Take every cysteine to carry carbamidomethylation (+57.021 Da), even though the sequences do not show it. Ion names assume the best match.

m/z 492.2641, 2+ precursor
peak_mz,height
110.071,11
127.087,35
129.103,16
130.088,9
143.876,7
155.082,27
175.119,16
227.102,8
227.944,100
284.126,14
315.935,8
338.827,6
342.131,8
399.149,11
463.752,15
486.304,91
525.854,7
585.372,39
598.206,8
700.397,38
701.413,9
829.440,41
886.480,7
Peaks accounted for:
a2: 127.087
b2: 155.082
y1: 175.119
internal PE: 227.102
b3: 284.126
internal PED: 342.131
b4: 399.149
y8^2: 463.752
y4: 486.304
y5: 585.372
y6: 700.397
y7: 829.440
Proposed sequence: GPEDVPITR [near certain, 99%]
Modified residues: none; Elemental formula: C42H70N12O15; Calculated mass: 982.5084 Da; Precursor mass error: +5.4 ppm; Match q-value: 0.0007; Observed mass: 982.514 Da; Order taken from the database: P6-T8

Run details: Organisms in this study: Mus musculus and Heterocephalus glaber. Digestion protease: trypsin. MS/MS on Orbitrap Exploris 480, fragmentation by HCD.